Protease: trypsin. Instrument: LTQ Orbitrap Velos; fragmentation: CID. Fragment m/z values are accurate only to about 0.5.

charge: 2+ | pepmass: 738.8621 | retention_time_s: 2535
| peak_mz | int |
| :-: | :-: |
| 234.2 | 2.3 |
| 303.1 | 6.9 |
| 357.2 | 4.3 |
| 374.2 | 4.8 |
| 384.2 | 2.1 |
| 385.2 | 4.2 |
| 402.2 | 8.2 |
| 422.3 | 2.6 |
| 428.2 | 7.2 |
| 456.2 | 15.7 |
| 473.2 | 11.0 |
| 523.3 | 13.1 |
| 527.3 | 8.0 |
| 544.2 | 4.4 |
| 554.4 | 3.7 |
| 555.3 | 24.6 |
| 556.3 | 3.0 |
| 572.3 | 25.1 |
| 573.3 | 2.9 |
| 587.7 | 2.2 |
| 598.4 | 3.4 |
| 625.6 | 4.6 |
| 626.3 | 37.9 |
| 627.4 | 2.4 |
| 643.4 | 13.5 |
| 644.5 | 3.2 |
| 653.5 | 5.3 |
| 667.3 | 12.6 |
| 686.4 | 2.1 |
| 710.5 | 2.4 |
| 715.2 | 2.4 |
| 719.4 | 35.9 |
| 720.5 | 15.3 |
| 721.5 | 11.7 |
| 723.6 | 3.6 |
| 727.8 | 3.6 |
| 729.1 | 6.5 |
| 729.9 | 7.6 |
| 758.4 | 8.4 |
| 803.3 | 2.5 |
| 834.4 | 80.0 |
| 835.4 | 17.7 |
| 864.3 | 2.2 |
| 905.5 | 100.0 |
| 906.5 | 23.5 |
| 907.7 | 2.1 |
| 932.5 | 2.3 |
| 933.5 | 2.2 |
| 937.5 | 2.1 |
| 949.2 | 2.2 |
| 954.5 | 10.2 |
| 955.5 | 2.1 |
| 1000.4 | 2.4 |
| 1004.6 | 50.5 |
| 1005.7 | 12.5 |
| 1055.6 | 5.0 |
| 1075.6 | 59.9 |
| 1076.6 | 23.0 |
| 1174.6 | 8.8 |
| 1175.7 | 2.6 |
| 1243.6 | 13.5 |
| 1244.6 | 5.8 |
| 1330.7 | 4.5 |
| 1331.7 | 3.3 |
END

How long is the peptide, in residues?
A total of 15 residues.

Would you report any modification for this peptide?
None.

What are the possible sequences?
GNMVAVADPVTGMSK (almost certain)

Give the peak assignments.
[(234.2, "y2"), (303.1, "b3"), (374.2, "a4"), (384.2, "b4-H2O"), (385.2, "b4-NH3"), (402.2, "b4"), (422.3, "y4"), (456.2, "b5-NH3"), (473.2, "b5"), (523.3, "y5"), (554.4, "b6-H2O"), (555.3, "b6-NH3"), (556.3, "b6-NH3 iso1"), (572.3, "b6"), (573.3, "b6 iso1"), (626.3, "b7-NH3"), (627.4, "b7-NH3 iso1"), (643.4, "b7"), (644.5, "b7 iso1"), (653.5, "y13(2+)"), (710.5, "y14(2+)"), (719.4, "y7"), (720.5, "y7 iso1"), (729.9, "parent-H2O(2+)"), (758.4, "b8"), (834.4, "y8"), (835.4, "y8 iso1"), (905.5, "y9"), (906.5, "y9 iso1"), (937.5, "b10-NH3"), (954.5, "b10"), (955.5, "b10 iso1"), (1004.6, "y10"), (1005.7, "y10 iso1"), (1055.6, "b11"), (1075.6, "y11"), (1076.6, "y11 iso1"), (1174.6, "y12"), (1175.7, "y12 iso1"), (1243.6, "b13"), (1244.6, "b13 iso1"), (1330.7, "b14"), (1331.7, "b14 iso1")]

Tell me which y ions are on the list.
y2, y4, y5, y7, y8, y9, y10, y11, y12, y13 and y14.

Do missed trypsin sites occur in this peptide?
No.